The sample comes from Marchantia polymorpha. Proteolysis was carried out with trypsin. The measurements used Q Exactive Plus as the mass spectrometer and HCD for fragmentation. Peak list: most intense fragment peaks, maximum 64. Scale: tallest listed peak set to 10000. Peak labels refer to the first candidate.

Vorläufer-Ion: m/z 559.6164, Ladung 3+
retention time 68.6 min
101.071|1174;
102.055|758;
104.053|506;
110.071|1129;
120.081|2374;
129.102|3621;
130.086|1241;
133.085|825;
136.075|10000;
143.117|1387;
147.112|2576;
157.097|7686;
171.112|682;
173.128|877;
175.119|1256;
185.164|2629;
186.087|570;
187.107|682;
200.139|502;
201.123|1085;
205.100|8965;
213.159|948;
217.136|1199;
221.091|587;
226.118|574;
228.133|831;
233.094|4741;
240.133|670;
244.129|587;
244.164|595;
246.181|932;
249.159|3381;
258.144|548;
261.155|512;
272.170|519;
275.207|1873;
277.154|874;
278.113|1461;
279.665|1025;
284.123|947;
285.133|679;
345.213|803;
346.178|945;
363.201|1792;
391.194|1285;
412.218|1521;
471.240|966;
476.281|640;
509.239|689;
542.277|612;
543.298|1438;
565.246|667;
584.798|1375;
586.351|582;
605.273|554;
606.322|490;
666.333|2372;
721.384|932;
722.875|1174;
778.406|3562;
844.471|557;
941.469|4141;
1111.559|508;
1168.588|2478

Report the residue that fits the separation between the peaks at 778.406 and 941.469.
The spacing of 163.063 matches tyrosine (Y), whose residue mass is 163.063.

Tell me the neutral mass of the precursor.
From (m/z − 1.00728) × 3 we get 1675.827 Da.

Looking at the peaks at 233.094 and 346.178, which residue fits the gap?
A difference of 113.084 is observed; it matches leucine or isoleucine (L/I), residue mass 113.084.

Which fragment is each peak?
[(104.05, "imm. M"), (129.10, "y1-H2O+"), (130.09, "y1-NH3+"), (136.08, "imm. Y"), (143.12, "int(GI-CO)"), (147.11, "y1+"), (171.11, "int(GI)"), (187.11, "y3-NH3++"), (205.10, "a2+"), (221.09, "int(YG)"), (228.13, "int(GGI)"), (233.09, "b2+"), (244.13, "int(DK)"), (249.16, "int(LY-CO)"), (275.21, "y2+"), (277.15, "int(LY)"), (278.11, "int(YGG)"), (279.67, "y5++"), (284.12, "int(PAD)"), (346.18, "b3+"), (391.19, "int(LYGG)"), (412.22, "int(PADK)"), (471.24, "y8++"), (509.24, "b4+"), (584.80, "y11++"), (605.27, "b6-H2O+"), (666.33, "y12++"), (721.38, "y6+"), (722.88, "y13++"), (778.41, "y7+"), (941.47, "y8+"), (1168.59, "y11+")]

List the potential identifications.
TMLYGGIYGYPADKK, probability 0.99

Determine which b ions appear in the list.
b2, b3 and b4.

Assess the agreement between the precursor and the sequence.
Against the calculated m/z of 559.6166, the error is -0.4 ppm.